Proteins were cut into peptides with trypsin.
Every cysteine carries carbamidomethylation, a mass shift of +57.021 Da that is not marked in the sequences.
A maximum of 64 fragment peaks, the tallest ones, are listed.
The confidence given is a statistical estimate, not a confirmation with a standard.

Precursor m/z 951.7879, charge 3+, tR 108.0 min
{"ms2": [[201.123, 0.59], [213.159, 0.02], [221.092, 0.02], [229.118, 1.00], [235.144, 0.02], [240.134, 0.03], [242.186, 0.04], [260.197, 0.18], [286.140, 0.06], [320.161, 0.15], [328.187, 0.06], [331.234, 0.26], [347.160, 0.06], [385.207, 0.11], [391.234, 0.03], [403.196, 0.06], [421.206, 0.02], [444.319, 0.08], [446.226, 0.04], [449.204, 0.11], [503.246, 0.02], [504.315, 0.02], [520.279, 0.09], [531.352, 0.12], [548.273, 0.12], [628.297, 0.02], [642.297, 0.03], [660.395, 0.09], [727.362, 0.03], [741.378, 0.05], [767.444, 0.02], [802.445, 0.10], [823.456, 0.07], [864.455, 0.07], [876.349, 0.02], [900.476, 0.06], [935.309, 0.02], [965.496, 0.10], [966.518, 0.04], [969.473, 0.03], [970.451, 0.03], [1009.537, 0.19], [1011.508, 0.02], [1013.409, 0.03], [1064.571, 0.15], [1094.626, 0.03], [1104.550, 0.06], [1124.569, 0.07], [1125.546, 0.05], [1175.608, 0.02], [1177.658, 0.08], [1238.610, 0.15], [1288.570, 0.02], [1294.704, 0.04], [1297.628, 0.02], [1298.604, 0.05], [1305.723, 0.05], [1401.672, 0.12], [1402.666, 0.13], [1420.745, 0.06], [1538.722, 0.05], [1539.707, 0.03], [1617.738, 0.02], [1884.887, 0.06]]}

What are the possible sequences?
* VEVGYVNAHGTSTHYNDWYESIALK: 99%

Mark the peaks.
b2: 229.118
a2: 201.123
y3: 331.234
y8: 1009.537
y2: 260.197
y10: 1238.610
int. VGY: 320.161
y11 13C: 1402.666
b5: 548.273
y5: 531.352
y11: 1401.672
b4: 385.207
int. EVGY: 449.204
a5: 520.279
y6: 660.395
y4: 444.319
y7: 823.456
y9: 1124.569
int. EVG: 286.140
b3: 328.187
y16: 1884.887
y12: 1538.722
b13-NH3: 1298.604
y2-H2O: 242.186
b9: 969.473
b13-H2O: 1297.628
b23-H2O 2+: 1288.570
int. GY: 221.092

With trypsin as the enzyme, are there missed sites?
Zero missed sites.